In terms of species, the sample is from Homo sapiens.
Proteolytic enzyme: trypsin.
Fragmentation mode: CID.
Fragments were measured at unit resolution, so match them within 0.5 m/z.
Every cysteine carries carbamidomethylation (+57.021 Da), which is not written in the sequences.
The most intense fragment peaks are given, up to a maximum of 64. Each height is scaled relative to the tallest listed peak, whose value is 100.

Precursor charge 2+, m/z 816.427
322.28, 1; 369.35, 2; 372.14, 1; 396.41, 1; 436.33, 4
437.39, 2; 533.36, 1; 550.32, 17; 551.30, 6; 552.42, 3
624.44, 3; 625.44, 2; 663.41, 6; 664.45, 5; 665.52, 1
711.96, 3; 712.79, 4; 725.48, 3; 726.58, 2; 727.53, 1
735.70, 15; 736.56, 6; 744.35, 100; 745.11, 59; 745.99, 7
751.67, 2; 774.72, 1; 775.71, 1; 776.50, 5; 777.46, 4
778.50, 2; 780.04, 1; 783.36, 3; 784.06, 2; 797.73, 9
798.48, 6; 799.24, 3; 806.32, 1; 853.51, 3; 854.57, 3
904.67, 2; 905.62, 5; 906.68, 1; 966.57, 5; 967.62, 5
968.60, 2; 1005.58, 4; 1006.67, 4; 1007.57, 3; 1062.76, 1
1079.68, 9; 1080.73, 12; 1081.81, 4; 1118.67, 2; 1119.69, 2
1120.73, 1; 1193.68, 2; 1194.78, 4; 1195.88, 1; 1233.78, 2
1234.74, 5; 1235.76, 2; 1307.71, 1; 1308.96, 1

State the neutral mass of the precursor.
Subtract 1.00728 from the m/z and multiply the result by 2: 1630.839 Da.

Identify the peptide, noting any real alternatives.
* AAPGTDLTKLLNDM[+15.9949]R (high, 99%)

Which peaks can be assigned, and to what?
y4 (551.30); y5 (664.45); y10 (1234.74); y7 (905.62); y6 (777.46); y8 (1006.67); y4 13C (552.42); y8 13C (1007.57); y9 (1119.69); y6 13C (778.50); y10 13C (1235.76); y5 13C (665.52); y9 13C (1120.73); y7 13C (906.68); y2 (322.28)